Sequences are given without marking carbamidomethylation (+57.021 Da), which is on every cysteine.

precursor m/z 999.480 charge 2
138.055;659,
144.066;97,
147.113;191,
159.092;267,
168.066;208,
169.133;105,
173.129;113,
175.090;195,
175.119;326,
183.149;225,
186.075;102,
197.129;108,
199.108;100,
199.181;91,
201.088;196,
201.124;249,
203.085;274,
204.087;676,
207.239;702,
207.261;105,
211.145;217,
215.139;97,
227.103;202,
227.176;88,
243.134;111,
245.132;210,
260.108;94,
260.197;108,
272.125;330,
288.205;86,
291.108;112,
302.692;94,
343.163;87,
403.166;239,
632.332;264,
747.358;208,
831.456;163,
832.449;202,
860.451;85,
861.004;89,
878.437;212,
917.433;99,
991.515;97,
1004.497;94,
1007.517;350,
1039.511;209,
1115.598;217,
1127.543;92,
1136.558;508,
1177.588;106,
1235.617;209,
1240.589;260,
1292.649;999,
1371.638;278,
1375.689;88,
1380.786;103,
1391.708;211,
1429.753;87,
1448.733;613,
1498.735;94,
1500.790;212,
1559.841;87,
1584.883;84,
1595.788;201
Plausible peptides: {"MAEAFGVGVEFIDQELSR": "99%"}
Modifications: none; Chemical formula: C88H136N22O29S; Monoisotopic mass: 1996.9564 Da; Explained intensity: 37%; Backbone bonds with an ion: 12 of 17; Order taken from the database: M1-A2, E3-A4, Q14-S17
Interpreted peaks: y(11)+ = 1292.649; y(13)+ = 1448.733; y(9)+ = 1136.558; y(8)+ = 1007.517; internal AEA = 272.125; y(1)+ = 175.119; b(2)+ = 203.085; y(5)+ = 632.332; b(4)+ = 403.166; y(12)+ = 1391.708; y(10)+ = 1235.617; y(6)+ = 747.358; y(14)+ = 1595.788; a(2)+ = 175.090; y(7)+ = 860.451

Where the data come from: Species of origin: Homo sapiens. Conditions of this sample: strain: OVISE; material: cultured cells; genotype: ARID1A mutant with tet-inducible wild-type ARID1A; treatment: vehicle (DMSO); time: 96 h; medium: RPMI 1640 with 10% fetal calf serum. Fragmentation method: HCD.